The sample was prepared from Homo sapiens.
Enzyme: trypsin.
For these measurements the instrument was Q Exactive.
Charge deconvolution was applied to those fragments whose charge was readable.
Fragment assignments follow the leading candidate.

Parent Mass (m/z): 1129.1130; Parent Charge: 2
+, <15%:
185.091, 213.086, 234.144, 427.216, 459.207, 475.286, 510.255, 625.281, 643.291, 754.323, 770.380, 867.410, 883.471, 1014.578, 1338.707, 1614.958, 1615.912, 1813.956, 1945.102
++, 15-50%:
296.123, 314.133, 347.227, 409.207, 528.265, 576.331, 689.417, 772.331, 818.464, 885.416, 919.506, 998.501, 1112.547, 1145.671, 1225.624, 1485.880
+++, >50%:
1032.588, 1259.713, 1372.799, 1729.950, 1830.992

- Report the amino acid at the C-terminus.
  Lysine, written K.

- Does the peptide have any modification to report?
  No, none to report.

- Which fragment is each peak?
  234.144 (y2 +SK); 347.227 (y3 +L); 475.286 (y4 +Q); 576.331 (y5 +T); 689.417 (y6 +L); 818.464 (y7 +E); 919.506 (y8 +T); 1032.588 (y9 +L); 1145.671 (y10 +I); 1259.713 (y11 +N); 1372.799 (y12 +L); 1485.880 (y13 +L); 1729.950 (y15 +DE); 1830.992 (y16 +T); 213.086 (b2 +DP); 314.133 (b3 +T); 427.216 (b4 +L); 528.265 (b5 +T); 643.291 (b6 +D); 772.331 (b7 +E); 885.416 (b8 +L); 998.501 (b9 +L); 1112.547 (b10 +N); 1225.624 (b11 +I); 1338.707 (b12 +L); 1014.578 (y9-H2O); 1813.956 (y16-NH3); 296.123 (b3-H2O); 409.207 (b4-H2O); 510.255 (b5-H2O); 625.281 (b6-H2O); 754.323 (b7-H2O); 867.410 (b8-H2O); 185.091 (a2); 459.207 (int LTDE)

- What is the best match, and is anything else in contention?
  1. DPTLTDELLNILTELTQLSK (0.99)

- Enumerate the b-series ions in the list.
  b2, b3, b4, b5, b6, b7, b8, b9, b10, b11 and b12.